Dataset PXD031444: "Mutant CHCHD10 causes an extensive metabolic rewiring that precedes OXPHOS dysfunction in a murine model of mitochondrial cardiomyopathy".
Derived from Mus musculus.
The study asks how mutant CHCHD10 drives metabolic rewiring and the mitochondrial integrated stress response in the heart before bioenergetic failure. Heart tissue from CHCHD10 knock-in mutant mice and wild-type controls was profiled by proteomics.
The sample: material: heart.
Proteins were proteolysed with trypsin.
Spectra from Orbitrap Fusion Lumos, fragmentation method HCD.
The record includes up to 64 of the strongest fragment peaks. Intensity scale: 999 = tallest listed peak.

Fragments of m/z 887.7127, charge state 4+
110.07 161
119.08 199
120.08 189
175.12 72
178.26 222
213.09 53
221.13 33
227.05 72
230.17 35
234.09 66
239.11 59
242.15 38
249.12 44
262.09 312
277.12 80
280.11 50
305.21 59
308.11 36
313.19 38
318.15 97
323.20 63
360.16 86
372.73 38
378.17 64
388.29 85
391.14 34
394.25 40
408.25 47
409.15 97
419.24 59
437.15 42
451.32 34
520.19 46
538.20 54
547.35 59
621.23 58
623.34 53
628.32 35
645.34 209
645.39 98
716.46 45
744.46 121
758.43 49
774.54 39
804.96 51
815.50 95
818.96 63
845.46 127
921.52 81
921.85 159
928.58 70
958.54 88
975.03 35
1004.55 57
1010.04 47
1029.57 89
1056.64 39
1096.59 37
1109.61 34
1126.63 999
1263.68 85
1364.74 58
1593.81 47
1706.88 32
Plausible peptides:
1. TC(cam)FETFPDK(tmtpro)VAIQLNDTHPALSIPELMR: confident, 99%
Modified residues: carbamidomethylation on C2 and a TMTpro tag on K9
Elemental formula: C152[13C]7H252N38[15N]2O47S2
Calculated mass: 3546.8176 Da
Precursor mass error: +1.2 ppm
Intensity explained: 76%
Bonds covered: 17 of 27
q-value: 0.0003
Protein: Glycogen phosphorylase, brain form (Pygb, Q8CI94)
Taxon: Mus musculus
Ions assigned:
110.07 161 immonium H
119.08 199 none
120.08 189 immonium F
175.12 72 y1
178.26 222 none
213.09 53 internal PD
221.13 33 internal TF-CO
227.05 72 none
230.17 35 none
234.09 66 a2
239.11 59 internal TH
242.15 38 internal IQ
249.12 44 internal TF
262.09 312 b2
277.12 80 internal FE
280.11 50 internal C(cam)F-CO
305.21 59 cleaved tag
308.11 36 internal C(cam)F
313.19 38 internal AIQ
318.15 97 none
323.20 63 none
360.16 86 internal FPD
372.73 38 none
378.17 64 internal FET
388.29 85 none
391.14 34 b3-H2O
394.25 40 none
408.25 47 none
409.15 97 b3
419.24 59 y3
437.15 42 internal C(cam)FE
451.32 34 none
520.19 46 b4-H2O
538.20 54 b4
547.35 59 none
621.23 58 b5-H2O
623.34 53 y11-H2O++
628.32 35 y5-NH3
645.34 209 y5
645.39 98 internal PDK(tmtpro)
716.46 45 none
744.46 121 internal PDK(tmtpro)V
758.43 49 y6
774.54 39 none
804.96 51 none
815.50 95 internal PDK(tmtpro)VA
818.96 63 none
845.46 127 y7
921.52 81 y22+++
921.85 159 y22+++ isotope
928.58 70 internal PDK(tmtpro)VAI
958.54 88 y8
975.03 35 none
1004.55 57 none
1010.04 47 y18++
1029.57 89 y9
1056.64 39 none
1096.59 37 none
1109.61 34 y10-NH3
1126.63 999 y10
1263.68 85 y11
1364.74 58 y12
1593.81 47 y14
1706.88 32 y15